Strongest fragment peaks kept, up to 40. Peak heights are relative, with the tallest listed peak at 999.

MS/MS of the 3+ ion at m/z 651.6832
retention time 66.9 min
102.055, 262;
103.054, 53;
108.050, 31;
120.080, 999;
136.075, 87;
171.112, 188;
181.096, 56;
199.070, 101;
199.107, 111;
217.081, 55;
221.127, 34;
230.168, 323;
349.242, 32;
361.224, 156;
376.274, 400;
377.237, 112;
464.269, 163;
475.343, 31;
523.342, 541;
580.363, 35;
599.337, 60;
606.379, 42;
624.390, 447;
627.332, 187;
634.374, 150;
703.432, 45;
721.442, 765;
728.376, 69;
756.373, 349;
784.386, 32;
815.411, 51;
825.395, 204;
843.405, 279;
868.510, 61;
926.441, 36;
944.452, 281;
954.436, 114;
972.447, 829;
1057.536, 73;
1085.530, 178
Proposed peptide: [TMT6plex]-FSYESELFPTFK[TMT6plex]
Confidence: very strong
Modified residues: a TMT 6/10/11-plex tag on the N-terminus and a TMT 6/10/11-plex tag on K12 | Elemental formula: C89[13C]8H139N15[15N]2O25 | Monoisotopic mass: 1952.0337 Da | Precursor mass error: -3.0 ppm | Share of listed intensity explained: 95% | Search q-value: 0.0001 | Source protein: Serine/threonine-protein kinase RIO2 (RIOK2, Q9BVS4) | Protein positions: 277-288 | Species: Homo sapiens | Precursor neutral mass: 1952.028 Da | Order not shown by the fragments: none
Ion assignments:
* 102.055 = E immonium
* 120.080 = F immonium
* 136.075 = Y immonium
* 171.112 = int(PT-CO)
* 181.096 = int(PT-H2O)
* 199.070 = int(ES-H2O)
* 199.107 = int(PT)
* 217.081 = int(ES)
* 230.168 = whole tag
* 349.242 = a1
* 361.224 = y4^2
* 376.274 = y1
* 377.237 = b1
* 464.269 = b2
* 523.342 = y2
* 599.337 = y8^2
* 606.379 = y3-H2O
* 624.390 = y3
* 627.332 = b3
* 703.432 = y4-H2O
* 721.442 = y4
* 728.376 = a4
* 756.373 = b4
* 815.411 = a5
* 825.395 = b5-H2O
* 843.405 = b5
* 868.510 = y5
* 944.452 = a6
* 954.436 = b6-H2O
* 972.447 = b6
* 1057.536 = a7
* 1085.530 = b7

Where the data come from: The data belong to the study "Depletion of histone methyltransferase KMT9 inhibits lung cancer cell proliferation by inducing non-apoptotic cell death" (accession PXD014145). Sample organism: Homo sapiens. The sample: strain: A549; material: cells; time: 3 days after transfection; medium: DMEM with 10% fetal calf serum; mixed conditions: siControl and siKMT9alpha knock-down, 4 replicates each. Peptides were generated by digestion with trypsin. The fragmentation method was HCD, and the measurements were made on Q Exactive.